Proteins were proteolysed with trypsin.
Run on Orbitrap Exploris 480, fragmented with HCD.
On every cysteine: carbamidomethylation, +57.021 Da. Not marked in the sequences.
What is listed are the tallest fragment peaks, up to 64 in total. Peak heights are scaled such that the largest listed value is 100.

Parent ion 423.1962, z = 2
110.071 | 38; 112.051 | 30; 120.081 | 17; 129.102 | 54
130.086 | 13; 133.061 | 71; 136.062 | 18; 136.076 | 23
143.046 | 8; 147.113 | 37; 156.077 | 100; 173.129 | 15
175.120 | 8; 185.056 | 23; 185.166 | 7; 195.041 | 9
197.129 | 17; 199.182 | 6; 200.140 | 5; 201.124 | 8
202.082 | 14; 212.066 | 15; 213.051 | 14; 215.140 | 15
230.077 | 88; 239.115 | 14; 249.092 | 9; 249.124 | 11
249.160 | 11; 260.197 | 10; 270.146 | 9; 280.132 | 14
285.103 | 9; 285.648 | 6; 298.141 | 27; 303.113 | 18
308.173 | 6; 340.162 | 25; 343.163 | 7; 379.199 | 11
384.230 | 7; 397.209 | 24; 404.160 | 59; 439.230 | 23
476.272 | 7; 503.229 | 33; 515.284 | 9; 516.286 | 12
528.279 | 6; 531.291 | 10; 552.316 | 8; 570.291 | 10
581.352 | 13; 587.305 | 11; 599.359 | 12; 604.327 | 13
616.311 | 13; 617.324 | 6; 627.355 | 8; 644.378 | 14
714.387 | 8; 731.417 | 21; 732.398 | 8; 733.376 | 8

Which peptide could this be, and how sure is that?
DNLVTM[Oxidation]H
Match probability: 0.99

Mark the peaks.
y(1) (156.077) | y(2) (303.113) | y(3) (404.160) | y(4) (503.229) | y(5) (616.311) | b(2) (230.077) | b(3) (343.163) | y(2)-CH4SO (239.115) | y(2)-H2O (285.103) | y(3)-CH4SO (340.162) | y(4)-CH4SO (439.230) | y(5)-CH4SO (552.316) | b(2)-H2O (212.066) | b(2)-NH3 (213.051) | a(2) (202.082) | immonium H (110.071)